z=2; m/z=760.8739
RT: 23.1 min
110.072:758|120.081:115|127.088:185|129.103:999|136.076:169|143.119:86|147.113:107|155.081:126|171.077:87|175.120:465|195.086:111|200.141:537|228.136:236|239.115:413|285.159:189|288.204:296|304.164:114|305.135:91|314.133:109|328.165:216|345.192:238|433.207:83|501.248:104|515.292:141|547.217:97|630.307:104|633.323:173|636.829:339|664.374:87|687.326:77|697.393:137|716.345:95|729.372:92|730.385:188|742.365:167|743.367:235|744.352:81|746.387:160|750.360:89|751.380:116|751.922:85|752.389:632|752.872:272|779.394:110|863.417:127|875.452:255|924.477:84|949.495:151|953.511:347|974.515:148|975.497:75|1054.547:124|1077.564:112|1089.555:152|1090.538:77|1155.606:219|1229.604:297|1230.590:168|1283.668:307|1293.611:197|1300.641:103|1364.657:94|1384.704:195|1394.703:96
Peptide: [+57.0215]-VAGM[+15.9949]DVELTVEER
Confidence: leaning
Fragment matches:
- y1, 175.120
- y2, 304.164
- y3, 433.207
- y5, 633.323
- y7, 875.452
- y8, 974.515
- y9, 1089.555
- y11, 1293.611
- y12, 1364.657
- b2, 228.136
- b3, 285.159
- b5, 547.217
- y6-NH3, 729.372
- y11-CH4SO, 1229.604
- y12-CH4SO, 1300.641
- a1, 129.103
- a2, 200.141

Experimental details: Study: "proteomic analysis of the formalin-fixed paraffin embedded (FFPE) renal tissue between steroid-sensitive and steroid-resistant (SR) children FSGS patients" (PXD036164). organism=Homo sapiens. The peptides result from digestion with trypsin. Instrument: Q Exactive HF, HCD.